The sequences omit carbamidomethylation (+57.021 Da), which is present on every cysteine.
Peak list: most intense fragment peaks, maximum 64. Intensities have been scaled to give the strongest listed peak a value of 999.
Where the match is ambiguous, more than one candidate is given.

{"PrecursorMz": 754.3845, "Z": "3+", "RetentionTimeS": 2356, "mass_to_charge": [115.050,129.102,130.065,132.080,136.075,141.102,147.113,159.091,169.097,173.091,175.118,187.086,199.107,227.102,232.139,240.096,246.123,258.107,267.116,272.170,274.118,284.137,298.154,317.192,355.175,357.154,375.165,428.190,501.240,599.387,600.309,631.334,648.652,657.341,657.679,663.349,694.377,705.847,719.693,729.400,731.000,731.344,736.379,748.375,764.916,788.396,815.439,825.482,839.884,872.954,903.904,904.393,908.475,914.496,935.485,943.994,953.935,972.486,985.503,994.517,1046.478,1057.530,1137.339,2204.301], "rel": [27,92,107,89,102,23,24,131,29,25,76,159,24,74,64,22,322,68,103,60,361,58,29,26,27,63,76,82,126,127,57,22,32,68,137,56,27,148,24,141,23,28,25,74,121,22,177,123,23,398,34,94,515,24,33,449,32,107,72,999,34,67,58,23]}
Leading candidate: SWTAADTAAQITQRKWEAAR
P(correct): 90%
PTMs: none
Mass error: -1.4 ppm
Matched intensity: 55%
Taxon: Homo sapiens
Observed mass: 2260.132 Da
Order not fixed by the main ion series: S1-W2, A9-E17
Peak identities:
immonium W 159.091
int. TA 173.091
y1+ 175.118
a2+ 246.123
int. AAD 258.107
b2+ 274.118
y3+ 317.192
b3-H2O+ 357.154
b3+ 375.165
b4-H2O+ 428.190
y18+++ 663.349
y12++ 729.400
p-H2O+++ 748.375
y13++ 764.916
y14++ 815.439
y15++ 872.954
y17-NH3++ 935.485
y17++ 943.994
y18-H2O++ 985.503
y18++ 994.517

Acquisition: Taxonomy: Homo sapiens. The protein sample was treated with trypsin for digestion. The data were collected using HCD fragmentation.